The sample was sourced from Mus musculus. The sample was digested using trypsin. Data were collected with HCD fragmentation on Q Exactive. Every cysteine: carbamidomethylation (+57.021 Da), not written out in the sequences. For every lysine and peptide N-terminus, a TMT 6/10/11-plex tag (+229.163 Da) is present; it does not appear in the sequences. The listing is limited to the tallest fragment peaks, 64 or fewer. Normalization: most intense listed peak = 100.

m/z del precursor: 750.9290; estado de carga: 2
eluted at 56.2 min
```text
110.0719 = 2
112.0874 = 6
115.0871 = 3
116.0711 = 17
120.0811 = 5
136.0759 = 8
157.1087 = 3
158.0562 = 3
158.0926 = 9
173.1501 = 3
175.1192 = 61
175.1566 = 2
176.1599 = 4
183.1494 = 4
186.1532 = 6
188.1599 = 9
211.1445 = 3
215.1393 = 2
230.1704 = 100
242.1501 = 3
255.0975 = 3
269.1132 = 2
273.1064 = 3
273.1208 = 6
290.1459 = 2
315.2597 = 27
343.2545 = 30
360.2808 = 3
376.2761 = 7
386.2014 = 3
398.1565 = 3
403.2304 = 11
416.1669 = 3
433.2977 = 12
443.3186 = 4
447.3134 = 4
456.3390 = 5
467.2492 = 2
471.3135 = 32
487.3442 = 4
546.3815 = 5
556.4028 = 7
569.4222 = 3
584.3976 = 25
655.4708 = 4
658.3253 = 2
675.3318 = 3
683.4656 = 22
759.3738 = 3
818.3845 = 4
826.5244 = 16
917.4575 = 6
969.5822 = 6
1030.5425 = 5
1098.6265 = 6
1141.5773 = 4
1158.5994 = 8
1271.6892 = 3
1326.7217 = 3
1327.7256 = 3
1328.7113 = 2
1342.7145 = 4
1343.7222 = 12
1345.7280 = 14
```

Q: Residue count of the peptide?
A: A total of 10 residues.

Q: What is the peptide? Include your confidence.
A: IQLVE[Methyl]E[Methyl]ELDR 0.85 or anything else 0.15

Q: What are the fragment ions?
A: 112.0874 (imm R-17) | 157.1087 (y1-18) | 158.0926 (y1-17) | 175.1192 (y1) | 230.1704 (intact tag) | 242.1501 (internal QL) | 255.0975 (internal E[Methyl]E-18) | 273.1064 (internal E[Methyl]E) | 273.1208 (y2-17) | 290.1459 (y2) | 315.2597 (a1) | 343.2545 (b1) | 386.2014 (y3-17) | 398.1565 (internal E[Methyl]E[Methyl]E-18) | 403.2304 (y3) | 416.1669 (internal E[Methyl]E[Methyl]E) | 443.3186 (a2) | 471.3135 (b2) | 556.4028 (a3) | 584.3976 (b3) | 655.4708 (a4) | 675.3318 (y5) | 683.4656 (b4) | 818.3845 (y6) | 826.5244 (b5) | 917.4575 (y7) | 969.5822 (b6) | 1030.5425 (y8) | 1098.6265 (b7) | 1141.5773 (y9-17) | 1158.5994 (y9)

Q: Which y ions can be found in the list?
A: y1, y2, y3, y5, y6, y7, y8 and y9.

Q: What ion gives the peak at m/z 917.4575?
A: Peak at m/z 917.4575, assigned y7: the last 7 residues (VEEELDR), charge 1+.